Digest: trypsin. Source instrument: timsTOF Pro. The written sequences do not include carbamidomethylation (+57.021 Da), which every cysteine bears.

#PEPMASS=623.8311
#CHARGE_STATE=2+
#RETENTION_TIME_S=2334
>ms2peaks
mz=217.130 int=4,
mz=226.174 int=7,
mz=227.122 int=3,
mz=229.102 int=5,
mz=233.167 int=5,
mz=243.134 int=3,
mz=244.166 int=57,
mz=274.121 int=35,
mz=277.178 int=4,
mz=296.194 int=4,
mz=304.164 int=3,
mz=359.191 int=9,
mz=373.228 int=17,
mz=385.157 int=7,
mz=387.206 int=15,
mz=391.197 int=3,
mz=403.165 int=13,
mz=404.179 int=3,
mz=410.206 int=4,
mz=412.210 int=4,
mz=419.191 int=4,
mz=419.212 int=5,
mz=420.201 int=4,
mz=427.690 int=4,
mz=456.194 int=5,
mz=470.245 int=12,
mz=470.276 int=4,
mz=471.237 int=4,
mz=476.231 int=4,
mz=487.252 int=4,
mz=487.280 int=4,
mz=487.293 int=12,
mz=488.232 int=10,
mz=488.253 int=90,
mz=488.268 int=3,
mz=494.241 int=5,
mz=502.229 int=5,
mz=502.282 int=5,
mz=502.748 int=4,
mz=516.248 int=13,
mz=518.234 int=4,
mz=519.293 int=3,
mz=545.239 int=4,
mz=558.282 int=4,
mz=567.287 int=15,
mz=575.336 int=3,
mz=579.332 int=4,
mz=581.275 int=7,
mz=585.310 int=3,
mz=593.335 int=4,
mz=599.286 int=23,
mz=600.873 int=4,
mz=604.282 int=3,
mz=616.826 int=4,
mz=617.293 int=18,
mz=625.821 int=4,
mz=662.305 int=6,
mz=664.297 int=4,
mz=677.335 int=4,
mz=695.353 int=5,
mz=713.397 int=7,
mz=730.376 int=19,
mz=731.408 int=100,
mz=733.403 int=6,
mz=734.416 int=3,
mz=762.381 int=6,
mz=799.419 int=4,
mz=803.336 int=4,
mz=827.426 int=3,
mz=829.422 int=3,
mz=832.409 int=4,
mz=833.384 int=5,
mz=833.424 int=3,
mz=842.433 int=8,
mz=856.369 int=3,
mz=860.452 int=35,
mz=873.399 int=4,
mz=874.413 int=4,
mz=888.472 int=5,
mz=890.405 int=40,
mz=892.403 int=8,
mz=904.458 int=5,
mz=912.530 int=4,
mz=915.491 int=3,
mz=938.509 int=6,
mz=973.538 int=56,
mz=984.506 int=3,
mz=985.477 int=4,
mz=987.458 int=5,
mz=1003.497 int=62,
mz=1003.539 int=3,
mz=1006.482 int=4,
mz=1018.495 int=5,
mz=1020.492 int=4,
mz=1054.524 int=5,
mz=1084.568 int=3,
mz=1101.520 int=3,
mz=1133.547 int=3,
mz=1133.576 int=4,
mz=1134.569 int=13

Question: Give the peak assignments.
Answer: {"244.166": "y2", "359.191": "y3", "487.293": "y4", "731.408": "y6", "860.452": "y7", "973.538": "y8", "487.280": "y8++", "1133.576": "y9", "567.287": "y9++", "274.121": "b2", "387.206": "b3", "516.248": "b4", "888.472": "b7", "1003.497": "b8", "713.397": "y6-H2O", "842.433": "y7-H2O", "558.282": "y9-H2O++", "985.477": "b8-H2O", "488.253": "a4", "243.134": "int. LE", "385.157": "int. CLE-H2O", "391.197": "int. FKD", "403.165": "int. CLE", "487.252": "int. LEPF"}

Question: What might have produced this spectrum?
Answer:
- ICLEPFKDPK (prob. 0.99)

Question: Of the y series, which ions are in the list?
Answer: y2, y3, y4, y6, y7, y8 and y9.

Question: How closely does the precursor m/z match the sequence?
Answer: Expected m/z 623.8286; deviation +3.9 ppm.

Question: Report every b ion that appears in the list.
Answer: b2, b3, b4, b7 and b8.